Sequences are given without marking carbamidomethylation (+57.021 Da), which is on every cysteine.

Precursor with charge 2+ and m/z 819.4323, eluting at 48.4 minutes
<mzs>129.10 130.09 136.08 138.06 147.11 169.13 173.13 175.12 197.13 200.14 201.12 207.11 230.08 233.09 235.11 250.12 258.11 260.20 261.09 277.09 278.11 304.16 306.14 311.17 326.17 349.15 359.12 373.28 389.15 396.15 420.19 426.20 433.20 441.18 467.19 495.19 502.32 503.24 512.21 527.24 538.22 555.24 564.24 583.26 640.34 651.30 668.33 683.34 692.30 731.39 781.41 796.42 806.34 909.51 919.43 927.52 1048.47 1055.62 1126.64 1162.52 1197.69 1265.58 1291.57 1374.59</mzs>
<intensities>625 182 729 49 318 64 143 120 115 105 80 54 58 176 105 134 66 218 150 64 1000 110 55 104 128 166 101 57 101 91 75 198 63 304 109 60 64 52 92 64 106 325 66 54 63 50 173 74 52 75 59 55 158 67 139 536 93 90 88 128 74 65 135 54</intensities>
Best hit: YNYAAKPVNDEILK (99%)
PTMs: none
Share of listed intensity explained: 72%
Cleavages seen: 10 of 13
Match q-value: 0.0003
Taxon: Treponema denticola
Stretches of unproven order: Y1-N2, P7-V8, N9-D10
Identified fragments: 147.11 -> y1; 260.20 -> y2; 373.28 -> y3; 502.32 -> y4; 731.39 -> y6; 927.52 -> y8; 1055.62 -> y9; 1126.64 -> y10; 1197.69 -> y11; 278.11 -> b2; 441.18 -> b3; 512.21 -> b4; 583.26 -> b5; 1265.58 -> b11; 129.10 -> y1-H2O; 130.09 -> y1-NH3; 909.51 -> y8-H2O; 261.09 -> b2-NH3; 495.19 -> b4-NH3; 250.12 -> a2; 169.13 -> internal PV-CO; 197.13 -> internal PV; 200.14 -> internal AK; 207.11 -> internal YA-CO; 230.08 -> internal ND; 235.11 -> internal YA; 306.14 -> internal YAA; 311.17 -> internal PVN; 349.15 -> internal NYA; 359.12 -> internal NDE; 420.19 -> internal NYAA; 426.20 -> internal PVND; 555.24 -> internal PVNDE; 668.33 -> internal PVNDEI; 136.08 -> immonium Y

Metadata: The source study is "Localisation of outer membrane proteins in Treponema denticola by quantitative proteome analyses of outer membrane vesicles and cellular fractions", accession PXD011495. The sample was sourced from Treponema denticola ATCC 35405. Label-free proteomics of Treponema denticola outer membrane vesicles and cellular fractions to localise outer membrane proteins and lipoproteins. Whole cell samples are compared with other fractions across replicates. Conditions of this sample: strain: ATCC 35405. Proteolysis: trypsin. The mass spectrometer used was Q Exactive, with HCD as the fragmentation method.